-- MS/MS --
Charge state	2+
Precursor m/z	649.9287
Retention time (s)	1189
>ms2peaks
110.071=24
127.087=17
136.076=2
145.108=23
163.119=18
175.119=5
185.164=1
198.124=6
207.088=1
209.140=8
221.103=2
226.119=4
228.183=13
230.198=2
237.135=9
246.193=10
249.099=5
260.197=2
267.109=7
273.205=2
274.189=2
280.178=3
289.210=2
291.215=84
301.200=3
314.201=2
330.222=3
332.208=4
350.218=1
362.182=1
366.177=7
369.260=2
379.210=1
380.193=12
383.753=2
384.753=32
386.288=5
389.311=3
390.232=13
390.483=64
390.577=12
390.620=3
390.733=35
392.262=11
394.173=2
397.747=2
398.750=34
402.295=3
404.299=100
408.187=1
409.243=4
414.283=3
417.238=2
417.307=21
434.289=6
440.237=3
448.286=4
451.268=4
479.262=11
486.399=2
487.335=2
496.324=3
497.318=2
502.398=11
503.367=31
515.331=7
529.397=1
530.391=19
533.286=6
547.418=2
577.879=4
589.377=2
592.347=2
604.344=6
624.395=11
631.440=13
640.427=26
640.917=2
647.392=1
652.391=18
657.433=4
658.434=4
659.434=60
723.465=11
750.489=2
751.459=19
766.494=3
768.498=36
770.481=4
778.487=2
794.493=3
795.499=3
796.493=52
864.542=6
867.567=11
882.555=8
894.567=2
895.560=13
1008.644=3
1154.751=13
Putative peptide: (itraq4)-K(itraq4)LEHVIK(itraq4), 99%
Theoretical neutral mass: 1297.8447 Da
Error: -1.4 ppm
Share of listed intensity explained: 61%
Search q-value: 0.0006
Order not fixed by the main ion series: none
Identified fragments: 291.215 y1, 404.299 y2, 503.367 y3, 640.427 y4, 882.555 y6, 417.307 b1, 530.391 b2, 659.434 b3, 796.493 b4, 398.750 b4++, 895.560 b5, 448.286 b5++, 1008.644 b6, 273.205 y1-H2O, 274.189 y1-NH3, 386.288 y2-H2O, 751.459 y5-H2O, 864.542 y6-H2O, 778.487 b4-H2O, 389.311 a1, 502.398 a2, 631.440 a3, 768.498 a4, 867.567 a5, 209.140 HV-CO internal, 237.135 HV internal, 249.099 EH-H2O internal, 267.109 EH internal, 350.218 HVI internal, 362.182 LEH-H2O internal, 366.177 EHV internal, 380.193 LEH internal, 479.262 LEHV internal, 110.071 Imm-H, 145.108 intact tag

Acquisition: The sample originates from Homo sapiens. Quantitative proteomics comparing a metastatic clone of the colorectal cancer cell line HCT116 with its non-metastatic parent clone. Samples were iTRAQ 4-plex labelled (metastatic: 116/117. Sample conditions: strain: HCT116; material: cells; health: colorectal cancer; itraq mix: metastatic clone (116, 117) vs non-metastatic parent clone (114, 115). Protease used: trypsin. Analysis was carried out on LTQ Orbitrap Velos.